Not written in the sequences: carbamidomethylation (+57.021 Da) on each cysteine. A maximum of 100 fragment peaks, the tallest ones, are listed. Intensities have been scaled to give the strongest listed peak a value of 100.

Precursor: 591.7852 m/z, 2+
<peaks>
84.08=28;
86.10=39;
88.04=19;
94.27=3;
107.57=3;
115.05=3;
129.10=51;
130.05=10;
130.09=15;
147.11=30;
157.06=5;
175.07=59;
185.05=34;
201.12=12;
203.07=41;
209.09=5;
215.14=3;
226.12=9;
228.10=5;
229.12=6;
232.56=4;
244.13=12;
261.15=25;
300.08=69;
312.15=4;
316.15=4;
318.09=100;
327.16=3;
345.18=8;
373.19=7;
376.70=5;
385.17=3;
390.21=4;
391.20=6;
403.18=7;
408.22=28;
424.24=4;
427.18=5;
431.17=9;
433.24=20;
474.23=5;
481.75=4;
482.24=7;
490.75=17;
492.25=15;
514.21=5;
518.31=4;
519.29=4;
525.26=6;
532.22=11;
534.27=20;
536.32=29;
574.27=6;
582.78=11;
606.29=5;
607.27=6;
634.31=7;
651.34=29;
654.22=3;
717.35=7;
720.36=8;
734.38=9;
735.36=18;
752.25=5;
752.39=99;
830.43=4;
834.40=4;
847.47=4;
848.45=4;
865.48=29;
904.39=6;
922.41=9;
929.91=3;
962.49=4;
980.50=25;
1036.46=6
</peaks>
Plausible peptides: {"DSDLTDKFNK": "99%"}
Precursor error: -0.5 ppm
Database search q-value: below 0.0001
Species: Bacillus atrophaeus
Peak annotations: 147.11 = y1, 261.15 = y2, 408.22 = y3, 536.32 = y4, 651.34 = y5, 752.39 = y6, 376.70 = y6(2+), 865.48 = y7, 433.24 = y7(2+), 980.50 = y8, 490.75 = y8(2+), 534.27 = y9(2+), 203.07 = b2, 318.09 = b3, 431.17 = b4, 532.22 = b5, 922.41 = b8, 1036.46 = b9, 129.10 = y1-H2O, 130.09 = y1-NH3, 244.13 = y2-NH3, 391.20 = y3-NH3, 518.31 = y4-H2O, 519.29 = y4-NH3, 634.31 = y5-NH3, 734.38 = y6-H2O, 735.36 = y6-NH3, 847.47 = y7-H2O, 848.45 = y7-NH3, 424.24 = y7-H2O(2+), 962.49 = y8-H2O, 481.75 = y8-H2O(2+), 482.24 = y8-NH3(2+), 525.26 = y9-H2O(2+), 185.05 = b2-H2O, 300.08 = b3-H2O, 514.21 = b5-H2O, 904.39 = b8-H2O, 88.04 = a1, 175.07 = a2, 403.18 = a4, 582.78 = precursor-H2O(2+), 201.12 = internal-DL-CO, 215.14 = internal-LT, 229.12 = internal-DL, 316.15 = internal-SDL, 327.16 = internal-TDK-H2O, 345.18 = internal-TDK, 492.25 = internal-TDKF, 84.08 = K-NH3 immonium, 86.10 = L/I immonium

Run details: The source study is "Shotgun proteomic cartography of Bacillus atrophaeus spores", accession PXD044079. The origin of the sample is Bacillus atrophaeus ATCC 9372. Experimental condition: strain: ATCC 9372; material: spores; extract: SDS-PAGE single band, trypsin digest. The peptides come from proteins digested with trypsin. Acquisition instrument: Q Exactive HF.